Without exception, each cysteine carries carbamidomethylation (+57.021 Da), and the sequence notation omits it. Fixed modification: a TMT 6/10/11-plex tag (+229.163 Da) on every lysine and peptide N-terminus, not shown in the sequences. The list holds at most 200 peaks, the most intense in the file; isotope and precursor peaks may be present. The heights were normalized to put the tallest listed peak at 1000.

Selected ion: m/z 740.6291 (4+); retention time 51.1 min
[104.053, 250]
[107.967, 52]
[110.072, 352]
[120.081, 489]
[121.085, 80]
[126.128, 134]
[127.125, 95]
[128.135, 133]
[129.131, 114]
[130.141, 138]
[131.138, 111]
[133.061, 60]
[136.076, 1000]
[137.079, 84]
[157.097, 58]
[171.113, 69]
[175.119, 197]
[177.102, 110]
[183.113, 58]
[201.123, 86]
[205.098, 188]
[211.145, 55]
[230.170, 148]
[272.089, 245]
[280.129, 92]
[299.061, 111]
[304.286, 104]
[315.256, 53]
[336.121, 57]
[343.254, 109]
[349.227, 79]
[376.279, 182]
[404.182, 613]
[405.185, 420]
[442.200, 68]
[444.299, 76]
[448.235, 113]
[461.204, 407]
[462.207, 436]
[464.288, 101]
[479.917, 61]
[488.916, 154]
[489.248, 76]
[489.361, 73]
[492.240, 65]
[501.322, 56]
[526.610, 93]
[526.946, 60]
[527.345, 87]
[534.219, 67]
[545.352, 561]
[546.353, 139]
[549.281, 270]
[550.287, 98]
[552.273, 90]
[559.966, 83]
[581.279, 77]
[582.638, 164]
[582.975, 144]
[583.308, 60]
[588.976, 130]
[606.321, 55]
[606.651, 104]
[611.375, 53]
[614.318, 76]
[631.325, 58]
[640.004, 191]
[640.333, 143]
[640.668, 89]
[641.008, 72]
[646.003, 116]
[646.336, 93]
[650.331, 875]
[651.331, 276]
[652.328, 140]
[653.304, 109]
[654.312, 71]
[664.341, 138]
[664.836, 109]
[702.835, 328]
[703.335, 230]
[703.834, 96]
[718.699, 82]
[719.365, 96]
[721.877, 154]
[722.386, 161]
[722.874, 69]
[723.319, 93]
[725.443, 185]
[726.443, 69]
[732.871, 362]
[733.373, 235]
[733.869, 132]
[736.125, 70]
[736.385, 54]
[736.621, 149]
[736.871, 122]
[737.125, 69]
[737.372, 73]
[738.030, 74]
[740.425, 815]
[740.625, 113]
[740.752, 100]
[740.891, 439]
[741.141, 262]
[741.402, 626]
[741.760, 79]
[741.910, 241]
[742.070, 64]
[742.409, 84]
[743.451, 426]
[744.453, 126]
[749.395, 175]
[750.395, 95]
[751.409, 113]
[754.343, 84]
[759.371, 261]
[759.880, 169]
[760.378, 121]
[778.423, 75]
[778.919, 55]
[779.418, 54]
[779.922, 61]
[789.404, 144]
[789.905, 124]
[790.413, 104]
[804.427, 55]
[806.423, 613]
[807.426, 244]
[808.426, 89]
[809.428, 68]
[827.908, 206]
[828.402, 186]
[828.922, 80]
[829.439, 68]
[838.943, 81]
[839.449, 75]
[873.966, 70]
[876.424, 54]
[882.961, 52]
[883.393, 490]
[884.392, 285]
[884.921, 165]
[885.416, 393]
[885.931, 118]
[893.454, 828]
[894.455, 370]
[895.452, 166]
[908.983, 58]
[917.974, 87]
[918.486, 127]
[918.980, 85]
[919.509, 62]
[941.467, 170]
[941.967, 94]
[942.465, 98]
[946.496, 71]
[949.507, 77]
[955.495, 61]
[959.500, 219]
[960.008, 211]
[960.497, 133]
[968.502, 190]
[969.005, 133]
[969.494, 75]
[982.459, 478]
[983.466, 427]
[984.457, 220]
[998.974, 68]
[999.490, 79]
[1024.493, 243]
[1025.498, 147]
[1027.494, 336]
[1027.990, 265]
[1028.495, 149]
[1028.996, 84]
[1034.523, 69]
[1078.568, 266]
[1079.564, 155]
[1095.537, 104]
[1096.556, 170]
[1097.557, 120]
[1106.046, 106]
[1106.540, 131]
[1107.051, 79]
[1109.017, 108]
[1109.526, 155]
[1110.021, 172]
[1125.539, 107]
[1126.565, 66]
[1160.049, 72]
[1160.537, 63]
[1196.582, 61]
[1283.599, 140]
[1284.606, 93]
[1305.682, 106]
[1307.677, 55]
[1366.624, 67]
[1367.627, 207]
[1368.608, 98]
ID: unknown
Measured neutral mass: 2958.487 Da

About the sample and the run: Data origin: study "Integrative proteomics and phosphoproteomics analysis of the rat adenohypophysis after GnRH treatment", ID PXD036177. Biological source: Rattus norvegicus. The sample: material: adenohypophysis; multiplexed conditions: negative control and GnRH (gonadorelin) treated. The proteins had been digested by trypsin. MS/MS on Q Exactive HF, fragmentation by HCD.